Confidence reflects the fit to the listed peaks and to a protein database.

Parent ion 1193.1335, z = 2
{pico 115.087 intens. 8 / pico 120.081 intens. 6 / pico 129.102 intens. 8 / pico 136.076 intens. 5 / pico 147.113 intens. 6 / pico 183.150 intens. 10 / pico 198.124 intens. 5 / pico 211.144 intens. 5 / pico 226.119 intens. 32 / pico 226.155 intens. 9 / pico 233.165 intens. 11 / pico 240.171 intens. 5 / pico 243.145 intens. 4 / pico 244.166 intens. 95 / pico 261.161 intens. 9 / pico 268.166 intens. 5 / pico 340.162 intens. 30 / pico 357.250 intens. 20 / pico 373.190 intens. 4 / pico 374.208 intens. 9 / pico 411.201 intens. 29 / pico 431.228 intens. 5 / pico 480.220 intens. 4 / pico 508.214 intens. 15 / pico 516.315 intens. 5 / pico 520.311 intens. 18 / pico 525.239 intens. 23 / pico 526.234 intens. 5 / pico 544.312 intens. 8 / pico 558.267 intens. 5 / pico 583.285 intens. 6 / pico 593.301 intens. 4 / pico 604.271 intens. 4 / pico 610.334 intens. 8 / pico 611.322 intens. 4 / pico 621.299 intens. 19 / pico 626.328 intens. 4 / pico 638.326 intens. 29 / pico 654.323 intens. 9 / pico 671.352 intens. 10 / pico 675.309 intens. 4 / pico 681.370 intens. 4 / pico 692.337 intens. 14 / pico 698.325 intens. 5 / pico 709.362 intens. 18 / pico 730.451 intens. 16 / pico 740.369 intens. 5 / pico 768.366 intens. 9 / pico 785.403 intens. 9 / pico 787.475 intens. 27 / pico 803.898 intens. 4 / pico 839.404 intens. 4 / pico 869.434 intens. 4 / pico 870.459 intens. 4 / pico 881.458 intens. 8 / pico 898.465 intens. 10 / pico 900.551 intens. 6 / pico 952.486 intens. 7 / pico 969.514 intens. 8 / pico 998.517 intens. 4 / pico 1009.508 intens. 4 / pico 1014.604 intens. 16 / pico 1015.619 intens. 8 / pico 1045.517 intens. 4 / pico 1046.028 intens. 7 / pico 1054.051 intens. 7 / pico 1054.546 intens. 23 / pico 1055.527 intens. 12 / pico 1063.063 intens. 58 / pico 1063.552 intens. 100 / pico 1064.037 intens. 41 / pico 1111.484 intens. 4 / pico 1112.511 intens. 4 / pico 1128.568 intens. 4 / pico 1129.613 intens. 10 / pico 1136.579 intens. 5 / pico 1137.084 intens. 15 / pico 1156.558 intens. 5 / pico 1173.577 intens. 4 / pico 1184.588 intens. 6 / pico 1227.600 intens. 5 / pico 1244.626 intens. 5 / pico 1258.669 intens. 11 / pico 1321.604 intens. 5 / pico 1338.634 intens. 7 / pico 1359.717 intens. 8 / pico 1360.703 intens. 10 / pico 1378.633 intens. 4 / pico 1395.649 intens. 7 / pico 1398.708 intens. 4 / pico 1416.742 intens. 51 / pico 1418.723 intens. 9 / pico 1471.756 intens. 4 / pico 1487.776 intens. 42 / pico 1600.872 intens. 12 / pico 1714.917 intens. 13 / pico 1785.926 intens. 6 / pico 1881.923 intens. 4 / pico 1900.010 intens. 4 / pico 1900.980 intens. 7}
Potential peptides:
* IFPQNANLAGTEDNLGPIYIPK [confident, 99%]
Mods: none
Formula: C109H169N27O33
Calculated monoisotopic mass: 2384.2376 Da
Share of listed intensity explained: 63%
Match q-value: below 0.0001
From protein: Signal peptidase I (Celly_0251, F0RH48)
Residues: 402-423
Species: Cellulophaga lytica
Observed mass: 2384.252 Da
What each peak is: 244.166 = y2; 1063.063 = y20²⁺; 1416.742 = y13; 1487.776 = y14; 226.119 = internal PQ; 340.162 = internal PQN; 638.326 = internal PQNANL; 411.201 = internal PQNA; 787.475 = y7; 525.239 = internal PQNAN; 1054.546 = y20-NH3²⁺; 357.250 = y3; 520.311 = y4; 1014.604 = y9; 730.451 = y6; 1714.917 = y16; 1600.872 = y15; 1258.669 = y11; 233.165 = a2; 898.465 = b8; 183.150 = internal PI-CO; 1129.613 = y10; 671.352 = b6; 226.155 = y2-H2O; 261.161 = b2; 785.403 = b7; 768.366 = b7-NH3; 654.323 = b6-NH3; 374.208 = internal PIY; 129.102 = y1-H2O; 881.458 = b8-NH3; 1359.717 = y12; 969.514 = b9; 1054.051 = y20-H2O²⁺; 952.486 = b9-NH3; 583.285 = b5-NH3; 120.081 = imm(F); 900.551 = y8; 147.113 = y1; 1785.926 = y17; 211.144 = internal PI; 1136.579 = y21²⁺; 198.124 = internal PQ-CO; 431.228 = internal GPIY; 268.166 = internal LGP; 136.076 = imm(Y); 1398.708 = y13-H2O; 373.190 = internal FPQ; 1900.010 = y18; 243.145 = b2-H2O; 1009.508 = b10-NH3

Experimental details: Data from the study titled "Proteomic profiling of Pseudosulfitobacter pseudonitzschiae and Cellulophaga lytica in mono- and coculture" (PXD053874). The study's record names Cellulophaga lytica and Pseudosulfitobacter pseudonitzschiae. Recorded for this sample: material: cells from agar colonies; medium: RMAR agar (1.2% agar). Protein digestion was performed with trypsin. Fragmentation by HCD; spectra measured on Orbitrap Exploris 480.